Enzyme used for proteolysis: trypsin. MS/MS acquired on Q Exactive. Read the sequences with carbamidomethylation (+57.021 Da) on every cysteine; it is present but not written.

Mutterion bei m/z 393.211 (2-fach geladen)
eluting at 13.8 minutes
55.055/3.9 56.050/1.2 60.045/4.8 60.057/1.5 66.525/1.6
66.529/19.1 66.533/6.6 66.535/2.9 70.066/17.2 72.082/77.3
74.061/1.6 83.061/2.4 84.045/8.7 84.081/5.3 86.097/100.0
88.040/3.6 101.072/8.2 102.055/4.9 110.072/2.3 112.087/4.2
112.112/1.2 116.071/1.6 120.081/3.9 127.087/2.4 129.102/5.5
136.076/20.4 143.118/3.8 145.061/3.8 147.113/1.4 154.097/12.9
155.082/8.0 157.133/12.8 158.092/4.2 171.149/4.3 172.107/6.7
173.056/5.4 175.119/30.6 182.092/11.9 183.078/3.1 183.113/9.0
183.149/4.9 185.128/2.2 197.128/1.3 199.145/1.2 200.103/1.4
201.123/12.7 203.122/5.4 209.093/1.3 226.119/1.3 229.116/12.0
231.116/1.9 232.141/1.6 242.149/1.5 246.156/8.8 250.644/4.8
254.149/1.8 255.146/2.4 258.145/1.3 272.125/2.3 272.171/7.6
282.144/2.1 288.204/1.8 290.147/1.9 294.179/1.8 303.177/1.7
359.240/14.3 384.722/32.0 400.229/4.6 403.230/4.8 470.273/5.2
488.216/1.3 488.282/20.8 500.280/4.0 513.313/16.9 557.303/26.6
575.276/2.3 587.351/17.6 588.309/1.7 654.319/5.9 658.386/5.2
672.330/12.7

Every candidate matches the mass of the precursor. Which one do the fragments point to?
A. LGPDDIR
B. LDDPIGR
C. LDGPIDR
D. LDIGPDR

C
Ion matches (b and y): 4 for A, 5 for B, 8 for C and 5 for D.

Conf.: 0.99
Matched peaks: 175.12: y1, 290.15: y2, 403.23: y3, 500.28: y4, 250.64: y4++, 557.30: y5, 672.33: y6, 229.12: b2, 158.09: y1-NH3, 654.32: y6-H2O, 201.12: a2, 258.15: a3, 70.07: imm P, 86.10: imm L/I, 88.04: imm D, 112.09: imm R-NH3